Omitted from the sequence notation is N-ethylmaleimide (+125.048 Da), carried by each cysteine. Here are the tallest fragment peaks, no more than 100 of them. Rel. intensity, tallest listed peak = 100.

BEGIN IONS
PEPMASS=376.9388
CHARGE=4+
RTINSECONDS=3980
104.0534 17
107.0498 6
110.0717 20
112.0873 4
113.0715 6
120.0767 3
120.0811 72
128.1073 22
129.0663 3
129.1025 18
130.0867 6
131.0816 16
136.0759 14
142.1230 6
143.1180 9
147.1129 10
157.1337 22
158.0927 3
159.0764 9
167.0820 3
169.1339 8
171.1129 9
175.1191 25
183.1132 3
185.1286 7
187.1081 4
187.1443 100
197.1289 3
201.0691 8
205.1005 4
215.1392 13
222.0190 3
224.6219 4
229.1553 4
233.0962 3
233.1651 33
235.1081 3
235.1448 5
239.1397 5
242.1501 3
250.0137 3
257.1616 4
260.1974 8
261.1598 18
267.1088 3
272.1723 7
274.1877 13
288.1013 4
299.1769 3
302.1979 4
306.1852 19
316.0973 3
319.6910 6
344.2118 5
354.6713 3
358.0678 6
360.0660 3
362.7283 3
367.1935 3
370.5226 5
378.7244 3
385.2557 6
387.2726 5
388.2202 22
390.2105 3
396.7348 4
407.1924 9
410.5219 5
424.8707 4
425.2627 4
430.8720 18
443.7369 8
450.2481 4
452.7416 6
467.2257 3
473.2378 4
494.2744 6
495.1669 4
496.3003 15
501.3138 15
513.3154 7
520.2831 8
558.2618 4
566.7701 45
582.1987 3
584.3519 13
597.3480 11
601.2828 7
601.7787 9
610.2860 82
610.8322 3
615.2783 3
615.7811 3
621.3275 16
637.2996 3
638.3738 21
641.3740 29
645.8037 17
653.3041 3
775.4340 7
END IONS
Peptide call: TLASCEHHNIVR
Match confidence: 99%
Modifications: only the fixed ones; Calculated monoisotopic mass: 1503.7252 Da; Matched intensity: 50%; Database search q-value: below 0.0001; Protein: Eukaryotic translation initiation factor 2-alpha kinase (PEK, Q9NIV1); Residues: 691-702; Organism: Drosophila melanogaster; Observed mass: 1503.726 Da; Residues the ladder does not order: T1-L2
Fragment annotation: y1 = 175.1191; y2 = 274.1877; y3 = 387.2726; y4 = 501.3138; y5 = 638.3738; y5^2 = 319.6910; y6 = 775.4340; y6^2 = 388.2202; y7^2 = 452.7416; y8^2 = 566.7701; y9^2 = 610.2860; y9^3 = 407.1924; y10^2 = 645.8037; y10^3 = 430.8720; b2 = 215.1392; y1-NH3 = 158.0927; y2-NH3 = 257.1616; y7-H2O^2 = 443.7369; y8-NH3^2 = 558.2618; y9-H2O^2 = 601.2828; y9-NH3^2 = 601.7787; b2-H2O = 197.1289; a2 = 187.1443; int. AS-CO = 131.0816; int. LA-CO = 157.1337; int. AS = 159.0764; int. LA = 185.1286; int. EH = 267.1088; int. SC-CO = 288.1013; int. SC = 316.0973; int. CEH = 495.1669; int. SCEH = 582.1987; immonium H = 110.0717; immonium R-NH3 = 112.0873

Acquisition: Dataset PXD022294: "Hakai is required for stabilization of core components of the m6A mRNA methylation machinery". Organism: Drosophila melanogaster. Conditions of this sample: strain: S2R+; material: cells; genotype: control knockdown (lacZ dsRNA). Proteins were subjected to digestion with trypsin. Run on Q Exactive Plus, fragmented with HCD.